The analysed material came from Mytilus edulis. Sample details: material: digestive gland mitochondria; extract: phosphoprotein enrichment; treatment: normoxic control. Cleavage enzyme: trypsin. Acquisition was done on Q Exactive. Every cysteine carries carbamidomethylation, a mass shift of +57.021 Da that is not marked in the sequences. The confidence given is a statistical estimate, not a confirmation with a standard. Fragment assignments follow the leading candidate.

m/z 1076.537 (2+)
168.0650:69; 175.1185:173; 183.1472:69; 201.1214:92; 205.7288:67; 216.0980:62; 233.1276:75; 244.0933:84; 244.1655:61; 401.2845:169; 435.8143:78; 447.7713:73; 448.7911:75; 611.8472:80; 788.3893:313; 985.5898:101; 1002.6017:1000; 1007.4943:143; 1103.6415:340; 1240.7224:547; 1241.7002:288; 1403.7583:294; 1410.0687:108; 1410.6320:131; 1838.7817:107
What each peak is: y1 = 175.12; a3 = 216.10; b3 = 244.09; y3 = 401.28; y10-H2O 2+ = 611.85; y8-NH3 = 985.59; y8 = 1002.60; y9 = 1103.64; y10 = 1240.72; y11 = 1403.76
Proposed peptides:
- ADGVENYYHTPYLIDLIR (prob. 90%)
Formula: C99H146N24O30; Calculated monoisotopic mass: 2151.0637 Da; Source protein: CD109 (MEDL_2887, A0A8S3PUP2); Location: 897-914; Order not shown by the fragments: A1-G3, V4-Y7, P11-D15